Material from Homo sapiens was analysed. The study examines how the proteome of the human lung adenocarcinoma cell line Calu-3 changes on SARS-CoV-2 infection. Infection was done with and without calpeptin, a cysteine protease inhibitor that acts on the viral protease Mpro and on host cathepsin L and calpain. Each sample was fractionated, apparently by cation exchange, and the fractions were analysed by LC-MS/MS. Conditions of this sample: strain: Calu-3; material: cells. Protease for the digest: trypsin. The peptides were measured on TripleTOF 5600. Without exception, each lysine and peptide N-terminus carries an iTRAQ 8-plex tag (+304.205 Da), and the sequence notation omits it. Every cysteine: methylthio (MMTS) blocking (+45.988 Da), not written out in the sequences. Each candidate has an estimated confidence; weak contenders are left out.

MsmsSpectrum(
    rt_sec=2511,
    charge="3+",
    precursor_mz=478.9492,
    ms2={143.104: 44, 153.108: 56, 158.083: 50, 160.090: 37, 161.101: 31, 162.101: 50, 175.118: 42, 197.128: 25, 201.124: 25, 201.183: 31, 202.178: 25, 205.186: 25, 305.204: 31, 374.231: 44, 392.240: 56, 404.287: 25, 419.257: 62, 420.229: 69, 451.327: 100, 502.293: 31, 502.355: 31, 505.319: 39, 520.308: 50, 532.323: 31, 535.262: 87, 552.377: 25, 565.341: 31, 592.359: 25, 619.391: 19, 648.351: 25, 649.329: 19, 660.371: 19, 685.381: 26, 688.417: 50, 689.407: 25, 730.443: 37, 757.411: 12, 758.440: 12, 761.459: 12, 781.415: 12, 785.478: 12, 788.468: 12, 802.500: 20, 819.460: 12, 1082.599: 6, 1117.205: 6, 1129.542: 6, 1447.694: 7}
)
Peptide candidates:
  SQGAITERLR: 90%
Modifications: only the fixed ones | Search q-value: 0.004 | From protein: Receptor expression-enhancing protein 3 (REEP3, Q6NUK4) | Protein positions: 140-149 | Order not shown by the fragments: G3-A4, T6-L9
Annotated peaks:
175.118,y1+
392.240,b1+
502.293,b2-H2O+
520.308,b2+
648.351,b4+
761.459,b5+